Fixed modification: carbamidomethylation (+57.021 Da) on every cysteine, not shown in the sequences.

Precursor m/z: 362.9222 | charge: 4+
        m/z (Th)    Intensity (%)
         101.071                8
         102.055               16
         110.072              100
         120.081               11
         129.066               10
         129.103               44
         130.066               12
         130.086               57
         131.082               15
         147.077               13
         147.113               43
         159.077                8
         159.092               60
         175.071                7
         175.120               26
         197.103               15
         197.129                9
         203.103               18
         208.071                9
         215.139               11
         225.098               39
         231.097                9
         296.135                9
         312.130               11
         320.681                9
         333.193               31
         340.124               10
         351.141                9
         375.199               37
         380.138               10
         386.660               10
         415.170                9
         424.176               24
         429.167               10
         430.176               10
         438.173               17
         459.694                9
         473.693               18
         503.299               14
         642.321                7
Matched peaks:
  147.113 y(1)
  333.193 y(2)
  503.299 y(4)
  320.681 y(5)^2+
  159.077 b(2)
  473.693 b(9)^2+
  129.103 y(1)-18
  130.086 y(1)-17
  131.082 a(2)
  147.077 int(SS-28)
  175.071 int(SS)
  197.103 int(SH-28)
  225.098 int(SH)
  296.135 int(SHA)
  312.130 int(SSH)
  340.124 int(SHD)
  110.072 immonium H
  159.092 immonium W
Possible sequences:
1. ASSHSHDSHAVWK, leaning
Precursor neutral mass: 1447.660 Da

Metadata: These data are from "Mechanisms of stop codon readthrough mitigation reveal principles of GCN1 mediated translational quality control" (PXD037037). The study covers Caenorhabditis elegans and Homo sapiens. Digestion: trypsin. These are HCD spectra acquired on Q Exactive HF.